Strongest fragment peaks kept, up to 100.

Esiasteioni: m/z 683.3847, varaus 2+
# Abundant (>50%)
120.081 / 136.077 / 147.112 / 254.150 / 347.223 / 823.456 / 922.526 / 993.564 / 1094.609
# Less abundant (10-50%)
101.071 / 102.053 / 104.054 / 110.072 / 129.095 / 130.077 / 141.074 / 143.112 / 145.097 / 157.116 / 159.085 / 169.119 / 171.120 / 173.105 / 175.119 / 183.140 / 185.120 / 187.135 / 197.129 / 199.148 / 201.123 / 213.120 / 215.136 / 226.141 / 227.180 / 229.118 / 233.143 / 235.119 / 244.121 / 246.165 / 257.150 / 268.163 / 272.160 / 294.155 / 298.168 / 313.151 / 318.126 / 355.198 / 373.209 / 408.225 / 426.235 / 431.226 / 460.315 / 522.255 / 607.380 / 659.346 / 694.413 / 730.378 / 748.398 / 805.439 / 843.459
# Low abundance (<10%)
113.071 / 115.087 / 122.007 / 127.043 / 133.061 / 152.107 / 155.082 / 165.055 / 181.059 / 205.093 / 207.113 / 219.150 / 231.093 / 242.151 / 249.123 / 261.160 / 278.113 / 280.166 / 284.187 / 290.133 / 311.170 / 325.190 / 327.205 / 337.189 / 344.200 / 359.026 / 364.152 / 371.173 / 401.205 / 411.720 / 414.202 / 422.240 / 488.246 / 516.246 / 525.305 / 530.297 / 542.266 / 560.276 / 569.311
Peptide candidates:
#1 GTLTAVESFLTVK	99%
PTMs: none | Chemical formula: C62H104N14O20 | Precursor mass error: -0.2 ppm | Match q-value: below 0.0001 | Order not fixed by the main ion series: G1-L3, T11-V12
Peak annotations:
120.081,imm. F
147.112,y1
254.150,b3-18
272.160,b3
347.223,y3
355.198,b4-18
364.152,internal-ESF
373.209,b4
401.205,internal-TAVE
426.235,b5-18
460.315,y4
525.305,b6-18
607.380,y5
694.413,y6
805.439,y7-18
823.456,y7
922.526,y8
993.564,y9
1094.609,y10

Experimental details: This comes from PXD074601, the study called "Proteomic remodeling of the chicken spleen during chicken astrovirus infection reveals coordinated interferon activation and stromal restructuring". Source organism: Gallus gallus. Recorded for this sample: strain: specific-pathogen-free White Leghorn; material: spleen; time: 4 days post-infection. Proteins were subjected to digestion with trypsin. Instrument of acquisition: Q Exactive.